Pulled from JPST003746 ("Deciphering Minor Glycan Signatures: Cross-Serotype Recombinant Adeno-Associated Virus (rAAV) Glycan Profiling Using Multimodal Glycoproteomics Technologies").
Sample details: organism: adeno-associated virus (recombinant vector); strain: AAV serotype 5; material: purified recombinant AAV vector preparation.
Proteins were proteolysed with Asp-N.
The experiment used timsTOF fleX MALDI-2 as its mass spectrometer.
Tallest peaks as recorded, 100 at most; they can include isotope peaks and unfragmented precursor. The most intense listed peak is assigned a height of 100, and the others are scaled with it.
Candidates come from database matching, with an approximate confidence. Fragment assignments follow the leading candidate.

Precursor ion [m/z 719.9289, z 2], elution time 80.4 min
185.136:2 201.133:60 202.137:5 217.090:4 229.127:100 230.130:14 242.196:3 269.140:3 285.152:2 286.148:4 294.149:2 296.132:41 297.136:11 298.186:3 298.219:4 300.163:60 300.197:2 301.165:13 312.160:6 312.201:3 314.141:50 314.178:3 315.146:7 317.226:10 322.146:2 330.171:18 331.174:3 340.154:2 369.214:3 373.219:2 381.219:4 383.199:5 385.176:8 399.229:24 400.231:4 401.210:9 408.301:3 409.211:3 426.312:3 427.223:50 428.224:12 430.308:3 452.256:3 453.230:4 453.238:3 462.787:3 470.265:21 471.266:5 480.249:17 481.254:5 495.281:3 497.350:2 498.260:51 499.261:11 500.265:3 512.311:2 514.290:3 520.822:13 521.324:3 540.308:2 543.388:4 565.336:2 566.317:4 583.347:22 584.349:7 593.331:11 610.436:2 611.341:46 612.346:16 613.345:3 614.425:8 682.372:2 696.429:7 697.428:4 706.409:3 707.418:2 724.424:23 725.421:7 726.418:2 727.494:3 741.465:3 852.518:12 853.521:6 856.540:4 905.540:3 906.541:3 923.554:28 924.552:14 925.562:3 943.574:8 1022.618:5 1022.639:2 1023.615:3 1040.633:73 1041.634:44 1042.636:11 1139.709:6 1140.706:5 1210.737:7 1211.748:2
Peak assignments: y4 (430.308) | y5 +L (543.388) | y6 +A (614.425) | y7 +L (727.494) | y8 +E (856.540) | y9 +S (943.574) | y10 +P (1040.633) | y10^2+ (520.822) | y11 +V (1139.709) | y12 +A (1210.737) | b4 (399.229) | y3-NH3 (300.197) | y10-H2O (1022.618) | y10-NH3^2+ (512.311) | b4-H2O (381.219) | b4 13C (400.231) | y10^2+ 13C (521.324) | y10-H2O 13C (1023.615) | y10 13C (1041.634) | y10 13C2 (1042.636) | y11 13C (1140.706) | y12 13C (1211.748)
Proposed sequence: DLAVPSELALLKAV - 99%
Modifications: none
Monoisotopic mass: 1437.8443 Da
Cleavages seen: 9 of 13
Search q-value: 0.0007
Observed mass: 1437.843 Da